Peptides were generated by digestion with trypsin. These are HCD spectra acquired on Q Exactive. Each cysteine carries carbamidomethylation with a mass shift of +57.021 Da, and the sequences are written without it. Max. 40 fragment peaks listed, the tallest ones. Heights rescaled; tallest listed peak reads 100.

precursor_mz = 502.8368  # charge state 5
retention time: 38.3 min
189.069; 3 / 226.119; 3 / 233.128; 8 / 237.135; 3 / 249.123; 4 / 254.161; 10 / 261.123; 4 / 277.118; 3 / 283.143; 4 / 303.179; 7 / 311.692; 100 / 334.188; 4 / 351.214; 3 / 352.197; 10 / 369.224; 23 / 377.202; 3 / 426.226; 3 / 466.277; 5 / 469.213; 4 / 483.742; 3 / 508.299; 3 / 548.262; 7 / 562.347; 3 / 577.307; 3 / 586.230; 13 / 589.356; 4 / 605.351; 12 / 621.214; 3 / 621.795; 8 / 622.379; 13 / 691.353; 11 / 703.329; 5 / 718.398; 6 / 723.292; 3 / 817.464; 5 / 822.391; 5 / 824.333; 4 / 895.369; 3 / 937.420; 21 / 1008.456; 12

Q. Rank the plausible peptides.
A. ITHPQGGMDAPYFEDNDPRPPR
Certainty: near certain, 99%

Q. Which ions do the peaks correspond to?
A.
- 189.069: int. GM
- 226.119: int. PQ
- 233.128: int. PY-CO
- 249.123: int. FE-CO
- 254.161: y2-H2O
- 261.123: int. PY
- 277.118: int. FE
- 303.179: y5-NH3²⁺
- 311.692: y5²⁺
- 334.188: b3-H2O
- 351.214: y3-H2O
- 352.197: b3
- 369.224: y3
- 426.226: y7²⁺
- 469.213: b9²⁺
- 483.742: y8²⁺
- 508.299: y4-NH3
- 548.262: y9²⁺
- 577.307: b5
- 586.230: int. PQGGMD
- 605.351: y5-NH3
- 621.795: y10²⁺
- 622.379: y5
- 691.353: b7
- 703.329: y11²⁺
- 822.391: b8
- 937.420: b9
- 1008.456: b10

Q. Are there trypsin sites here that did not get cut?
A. No missed cleavages.

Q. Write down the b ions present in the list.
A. b3, b5, b7, b8, b9 and b10.